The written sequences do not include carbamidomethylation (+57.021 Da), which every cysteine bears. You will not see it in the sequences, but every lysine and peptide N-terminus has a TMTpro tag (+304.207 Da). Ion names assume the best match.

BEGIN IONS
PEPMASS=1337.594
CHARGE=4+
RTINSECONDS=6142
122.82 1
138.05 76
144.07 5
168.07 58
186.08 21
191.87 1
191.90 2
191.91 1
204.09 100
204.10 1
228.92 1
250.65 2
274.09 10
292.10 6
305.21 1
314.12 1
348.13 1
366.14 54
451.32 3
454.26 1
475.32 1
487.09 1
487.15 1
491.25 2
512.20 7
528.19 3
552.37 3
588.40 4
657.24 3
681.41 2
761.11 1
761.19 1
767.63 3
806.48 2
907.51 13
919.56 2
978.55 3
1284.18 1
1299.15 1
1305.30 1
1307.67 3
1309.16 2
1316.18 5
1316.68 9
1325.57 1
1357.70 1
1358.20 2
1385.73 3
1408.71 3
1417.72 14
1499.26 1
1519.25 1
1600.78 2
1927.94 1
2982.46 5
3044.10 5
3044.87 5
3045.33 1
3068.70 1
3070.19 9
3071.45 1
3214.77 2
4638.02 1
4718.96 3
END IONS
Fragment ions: 138.05 = HexNAc fragment oxonium, 144.07 = HexNAc fragment oxonium, 168.07 = HexNAc-2H2O oxonium, 186.08 = HexNAc-H2O oxonium, 204.09 = HexNAc oxonium, 274.09 = NeuAc-H2O oxonium, 292.10 = NeuAc oxonium, 305.21 = cleaved tag, 366.14 = HexHexNAc oxonium, 451.32 = y1+, 454.26 = y5++, 475.32 = b2+, 512.20 = HexHexNAcFuc oxonium, 528.19 = Hex2HexNAc oxonium, 552.37 = y2+, 588.40 = b3+, 657.24 = HexHexNAcNeuAc oxonium, 681.41 = y3+, 806.48 = b5+, 907.51 = y5+, 919.56 = b6+, 978.55 = y6+, 1316.18 = Y0++, 1316.68 = Y0++ iso1, 1417.72 = Y1++, 1519.25 = Y2++
Putative peptide: AVISMLNETM[Oxidation]NEAPEETK, glycosylated (about 2716 Da of glycan, composition uncertain) [0.90]
Measured neutral mass: 5346.347 Da

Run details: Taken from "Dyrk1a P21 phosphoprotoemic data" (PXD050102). The sample was taken from Mus musculus. Sample conditions: material: whole brain; time: postnatal day 21; extract: phosphopeptide immunoaffinity enrichment. The enzyme used for digestion was trypsin. MS2 spectra: HCD, acquired on Orbitrap Fusion.